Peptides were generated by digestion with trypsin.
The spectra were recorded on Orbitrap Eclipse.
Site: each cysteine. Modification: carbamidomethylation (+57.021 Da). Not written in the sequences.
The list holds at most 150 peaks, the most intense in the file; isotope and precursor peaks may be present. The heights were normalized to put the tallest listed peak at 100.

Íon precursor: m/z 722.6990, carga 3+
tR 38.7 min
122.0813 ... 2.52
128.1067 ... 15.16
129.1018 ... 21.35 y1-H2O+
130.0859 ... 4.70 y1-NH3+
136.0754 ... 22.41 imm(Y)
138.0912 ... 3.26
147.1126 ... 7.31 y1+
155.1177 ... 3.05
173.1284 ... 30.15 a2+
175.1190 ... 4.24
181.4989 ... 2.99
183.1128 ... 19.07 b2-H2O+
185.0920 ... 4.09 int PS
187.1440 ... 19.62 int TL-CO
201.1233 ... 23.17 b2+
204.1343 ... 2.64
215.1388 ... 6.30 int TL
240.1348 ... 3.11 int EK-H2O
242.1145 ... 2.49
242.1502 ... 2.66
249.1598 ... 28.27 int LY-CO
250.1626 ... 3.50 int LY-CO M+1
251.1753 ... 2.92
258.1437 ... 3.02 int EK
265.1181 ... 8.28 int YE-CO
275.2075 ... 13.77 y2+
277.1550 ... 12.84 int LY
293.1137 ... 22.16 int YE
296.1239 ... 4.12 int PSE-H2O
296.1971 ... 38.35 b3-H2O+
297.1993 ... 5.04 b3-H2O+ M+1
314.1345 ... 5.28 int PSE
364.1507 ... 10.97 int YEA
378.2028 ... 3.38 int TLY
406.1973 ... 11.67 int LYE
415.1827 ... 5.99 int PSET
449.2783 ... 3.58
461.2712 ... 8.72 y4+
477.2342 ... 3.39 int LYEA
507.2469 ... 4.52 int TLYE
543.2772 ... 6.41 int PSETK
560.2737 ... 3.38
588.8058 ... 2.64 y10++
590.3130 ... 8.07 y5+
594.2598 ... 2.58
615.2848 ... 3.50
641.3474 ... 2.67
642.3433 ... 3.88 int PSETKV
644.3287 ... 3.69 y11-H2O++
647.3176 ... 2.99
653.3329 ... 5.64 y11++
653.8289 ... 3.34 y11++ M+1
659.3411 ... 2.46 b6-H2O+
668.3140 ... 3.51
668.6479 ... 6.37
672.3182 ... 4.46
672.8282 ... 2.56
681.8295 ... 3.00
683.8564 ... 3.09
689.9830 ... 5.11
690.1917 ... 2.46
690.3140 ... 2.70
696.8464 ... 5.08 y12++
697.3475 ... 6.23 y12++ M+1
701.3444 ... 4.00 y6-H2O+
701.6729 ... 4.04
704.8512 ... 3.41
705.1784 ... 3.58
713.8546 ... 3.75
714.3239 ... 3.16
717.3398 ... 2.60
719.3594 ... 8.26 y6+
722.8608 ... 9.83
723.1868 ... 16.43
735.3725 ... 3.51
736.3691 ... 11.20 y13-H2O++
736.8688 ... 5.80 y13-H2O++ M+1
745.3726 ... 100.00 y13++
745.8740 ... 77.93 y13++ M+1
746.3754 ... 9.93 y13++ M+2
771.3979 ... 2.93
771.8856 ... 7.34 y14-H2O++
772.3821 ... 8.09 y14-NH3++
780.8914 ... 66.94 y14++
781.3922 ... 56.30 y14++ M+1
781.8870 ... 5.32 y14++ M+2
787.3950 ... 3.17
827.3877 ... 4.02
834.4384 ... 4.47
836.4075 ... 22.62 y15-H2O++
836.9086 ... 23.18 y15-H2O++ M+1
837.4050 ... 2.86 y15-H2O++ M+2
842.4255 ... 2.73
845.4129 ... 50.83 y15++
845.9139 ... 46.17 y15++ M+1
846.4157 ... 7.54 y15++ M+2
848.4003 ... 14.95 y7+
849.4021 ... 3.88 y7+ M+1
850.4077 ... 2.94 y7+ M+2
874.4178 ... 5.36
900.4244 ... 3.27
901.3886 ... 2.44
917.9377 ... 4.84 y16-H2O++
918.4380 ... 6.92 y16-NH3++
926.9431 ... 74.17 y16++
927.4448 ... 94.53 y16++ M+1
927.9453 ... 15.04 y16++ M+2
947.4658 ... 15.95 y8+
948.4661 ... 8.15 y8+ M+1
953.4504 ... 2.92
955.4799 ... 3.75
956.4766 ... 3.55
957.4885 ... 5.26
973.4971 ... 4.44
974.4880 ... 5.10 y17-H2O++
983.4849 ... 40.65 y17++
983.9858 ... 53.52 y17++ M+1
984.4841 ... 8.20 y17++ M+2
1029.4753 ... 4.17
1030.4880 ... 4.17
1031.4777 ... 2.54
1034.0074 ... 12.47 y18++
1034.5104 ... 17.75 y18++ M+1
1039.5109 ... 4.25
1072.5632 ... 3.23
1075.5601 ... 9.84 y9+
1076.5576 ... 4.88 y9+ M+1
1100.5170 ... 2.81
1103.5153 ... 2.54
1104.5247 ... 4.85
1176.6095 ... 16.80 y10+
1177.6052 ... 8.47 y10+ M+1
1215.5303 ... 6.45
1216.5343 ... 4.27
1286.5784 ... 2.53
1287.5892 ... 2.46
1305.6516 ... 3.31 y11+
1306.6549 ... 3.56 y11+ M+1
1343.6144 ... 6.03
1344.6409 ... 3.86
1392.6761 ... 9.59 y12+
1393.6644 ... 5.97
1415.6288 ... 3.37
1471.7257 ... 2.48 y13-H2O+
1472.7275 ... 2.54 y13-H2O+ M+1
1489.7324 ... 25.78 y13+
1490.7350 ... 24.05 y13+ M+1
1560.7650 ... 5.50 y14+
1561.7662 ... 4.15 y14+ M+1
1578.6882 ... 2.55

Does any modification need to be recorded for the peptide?
None to report.

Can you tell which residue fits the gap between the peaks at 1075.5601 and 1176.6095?
Measured gap 101.0494 versus residue mass 101.0477: a match to threonine (T).

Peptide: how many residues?
Residue count: 19.

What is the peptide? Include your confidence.
VTLYEAPSETKVEEEGEKK
Estimated probability: 0.99
Alternatives: none close

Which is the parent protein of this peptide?
Dehydrin (KIW84_050139, A0A9D5AE83, Pisum sativum), residues 56 to 74 (shared; other genes: 1).

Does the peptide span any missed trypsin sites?
2: after K11 and K18.

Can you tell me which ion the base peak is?
The ion observed at m/z 745.3726 is y13++. It represents the last 13 residues (PSETKVEEEGEKK), charge 2+.